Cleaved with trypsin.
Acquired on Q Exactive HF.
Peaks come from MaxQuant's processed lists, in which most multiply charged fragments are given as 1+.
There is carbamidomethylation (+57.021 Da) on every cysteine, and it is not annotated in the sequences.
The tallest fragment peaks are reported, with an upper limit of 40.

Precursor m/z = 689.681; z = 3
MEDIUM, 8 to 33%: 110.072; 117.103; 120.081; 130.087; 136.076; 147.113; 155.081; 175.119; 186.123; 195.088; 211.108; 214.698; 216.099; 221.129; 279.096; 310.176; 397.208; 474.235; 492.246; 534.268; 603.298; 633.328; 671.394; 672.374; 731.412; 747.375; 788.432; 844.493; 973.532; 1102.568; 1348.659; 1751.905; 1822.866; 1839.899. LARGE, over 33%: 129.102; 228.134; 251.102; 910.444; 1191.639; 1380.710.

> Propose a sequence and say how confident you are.
VQFSKEPNNLYNVHSYK (confidence 99%)

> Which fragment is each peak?
y1 147.113; y2 310.176; y3 397.208; y4 534.268; y5 633.328; y6 747.375; y7 910.444; y11 1348.659; y15 1839.899; b2 228.134; y1-H2O 129.102; y1-NH3 130.087; y15-NH3 1822.866; b2-NH3 211.108; internal-FSKE 492.246; H immonium 110.072; F immonium 120.081; Y immonium 136.076